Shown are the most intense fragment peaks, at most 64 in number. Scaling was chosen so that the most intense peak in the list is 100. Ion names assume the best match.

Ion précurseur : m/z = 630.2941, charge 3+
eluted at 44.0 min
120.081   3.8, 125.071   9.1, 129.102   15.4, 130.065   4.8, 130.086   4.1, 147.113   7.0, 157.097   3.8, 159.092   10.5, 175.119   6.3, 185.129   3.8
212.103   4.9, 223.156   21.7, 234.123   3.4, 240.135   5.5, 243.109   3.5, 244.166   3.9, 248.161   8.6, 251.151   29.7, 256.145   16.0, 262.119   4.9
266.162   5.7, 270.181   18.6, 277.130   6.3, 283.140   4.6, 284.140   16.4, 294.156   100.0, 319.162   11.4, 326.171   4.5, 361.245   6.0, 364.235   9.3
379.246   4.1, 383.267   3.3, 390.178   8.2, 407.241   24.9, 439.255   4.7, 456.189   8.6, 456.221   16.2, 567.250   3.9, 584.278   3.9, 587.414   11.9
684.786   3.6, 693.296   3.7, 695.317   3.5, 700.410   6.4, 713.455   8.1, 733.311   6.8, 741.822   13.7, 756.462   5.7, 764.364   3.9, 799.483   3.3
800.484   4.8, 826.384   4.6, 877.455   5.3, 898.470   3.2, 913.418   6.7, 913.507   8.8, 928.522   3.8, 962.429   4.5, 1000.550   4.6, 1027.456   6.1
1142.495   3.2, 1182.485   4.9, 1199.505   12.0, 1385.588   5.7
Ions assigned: [(147.113, "y1"), (319.162, "y3"), (456.221, "y4"), (584.278, "y5"), (826.384, "y7"), (913.418, "y8"), (1027.456, "y9"), (1199.505, "y11"), (1385.588, "y12"), (693.296, "y12^2"), (741.822, "y13^2"), (157.097, "b1"), (294.156, "b2"), (407.241, "b3"), (130.086, "y1-NH3"), (567.250, "y5-NH3"), (695.317, "y6-NH3"), (1182.485, "y11-NH3"), (684.786, "y12-NH3^2"), (733.311, "y13-NH3^2"), (129.102, "a1"), (266.162, "a2"), (379.246, "a3"), (223.156, "int HI-CO"), (243.109, "int NQ"), (251.151, "int HI"), (256.145, "int PW-CO"), (284.140, "int PW"), (456.189, "int PWGD"), (159.092, "imm(W)")]
Plausible peptides:
1. [Carbamyl]-LHIPWGDNSNQQHGDK (confidence 99%)
PTMs: carbamylation on the N-terminus
Formula: C80H117N27O27
Theoretical neutral mass: 1887.8612 Da
Matched intensity: 65%
Protein: Guanine nucleotide-binding protein subunit alpha-13 (GNA13, Q14344)
Protein's organism: Homo sapiens
Neutral mass: 1887.860 Da

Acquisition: The biological source of the sample is Homo sapiens. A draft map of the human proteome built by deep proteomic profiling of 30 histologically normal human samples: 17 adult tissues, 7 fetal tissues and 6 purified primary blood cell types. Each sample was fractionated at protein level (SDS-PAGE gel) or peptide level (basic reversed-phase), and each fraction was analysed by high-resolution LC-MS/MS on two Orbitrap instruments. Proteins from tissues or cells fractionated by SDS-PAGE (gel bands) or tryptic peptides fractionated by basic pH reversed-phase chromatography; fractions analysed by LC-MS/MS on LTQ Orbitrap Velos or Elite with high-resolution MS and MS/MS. Experimental condition: clinical group: histologically normal; time: adult; material: monocytes; extract: basic reversed-phase peptide fractionation; method: basic reversed-phase fractionation, LTQ Orbitrap Elite; fraction: 26. The digest was prepared with trypsin. Tandem mass spectra were obtained by HCD.